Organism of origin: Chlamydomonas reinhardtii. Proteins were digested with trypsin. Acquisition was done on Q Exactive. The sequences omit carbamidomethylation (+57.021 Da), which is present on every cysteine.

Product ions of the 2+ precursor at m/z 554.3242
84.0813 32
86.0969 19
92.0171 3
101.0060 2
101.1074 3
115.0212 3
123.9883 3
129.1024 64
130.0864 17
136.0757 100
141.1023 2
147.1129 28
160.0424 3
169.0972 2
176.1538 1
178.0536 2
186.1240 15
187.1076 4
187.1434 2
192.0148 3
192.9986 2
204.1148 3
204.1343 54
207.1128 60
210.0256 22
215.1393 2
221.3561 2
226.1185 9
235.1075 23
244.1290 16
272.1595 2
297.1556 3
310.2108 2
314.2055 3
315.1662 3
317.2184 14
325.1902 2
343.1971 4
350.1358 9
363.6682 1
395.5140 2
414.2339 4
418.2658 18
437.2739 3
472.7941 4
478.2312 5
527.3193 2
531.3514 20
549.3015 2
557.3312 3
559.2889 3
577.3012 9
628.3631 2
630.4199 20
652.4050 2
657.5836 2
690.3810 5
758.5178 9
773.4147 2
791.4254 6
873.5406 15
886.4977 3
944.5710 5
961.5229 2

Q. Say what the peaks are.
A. 147.1129: y1 +K; 204.1343: y2 +G; 317.2184: y3 +L; 418.2658: y4 +T; 531.3514: y5 +I; 630.4199: y6 +V; 758.5178: y7 +K; 873.5406: y8 +D; 437.2739: y8(2+); 944.5710: y9 +A; 472.7941: y9(2+); 235.1075: b2 +YA; 350.1358: b3 +D; 478.2312: b4 +K; 577.3012: b5 +V; 690.3810: b6 +I; 791.4254: b7 +T; 961.5229: b9 +LG; 129.1024: y1-H2O; 130.0864: y1-NH3; 186.1240: y2-H2O; 187.1076: y2-NH3; 559.2889: b5-H2O; 773.4147: b7-H2O; 886.4977: b8-H2O; 207.1128: a2; 549.3015: a5; 187.1434: int(IT-CO); 215.1393: int(IT); 244.1290: int(DK); 272.1595: int(TLG); 314.2055: int(VIT); 315.1662: int(ADK); 343.1971: int(DKV); 414.2339: int(ADKV); 84.0813: imm K-NH3; 86.0969: imm L/I; 101.1074: imm K; 136.0757: imm Y

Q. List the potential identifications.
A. YADKVITLGK - 99%